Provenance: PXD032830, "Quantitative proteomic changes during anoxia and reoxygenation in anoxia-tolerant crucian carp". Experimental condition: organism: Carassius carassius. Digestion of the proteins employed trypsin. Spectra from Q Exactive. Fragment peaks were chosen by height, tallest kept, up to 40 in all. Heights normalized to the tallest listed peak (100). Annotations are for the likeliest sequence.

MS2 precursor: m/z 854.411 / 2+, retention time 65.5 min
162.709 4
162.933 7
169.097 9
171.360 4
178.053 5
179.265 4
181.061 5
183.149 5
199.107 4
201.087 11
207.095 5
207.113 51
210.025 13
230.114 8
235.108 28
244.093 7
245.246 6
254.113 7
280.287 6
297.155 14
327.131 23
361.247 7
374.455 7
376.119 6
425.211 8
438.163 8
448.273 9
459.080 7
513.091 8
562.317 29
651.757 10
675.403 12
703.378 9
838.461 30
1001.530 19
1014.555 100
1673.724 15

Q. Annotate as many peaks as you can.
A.
207.113 a2
235.108 b2
361.247 y3
448.273 y4
562.317 y5
675.403 y6
838.461 y7
1001.530 y8

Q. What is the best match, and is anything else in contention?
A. YAENTQYYINSTLK, probability 99%

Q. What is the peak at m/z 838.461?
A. m/z 838.461 is identified as y7, representing the last 7 residues (YINSTLK), charge 1+.

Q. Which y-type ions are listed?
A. y3, y4, y5, y6, y7 and y8.

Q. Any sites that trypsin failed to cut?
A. None.

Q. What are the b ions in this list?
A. b2.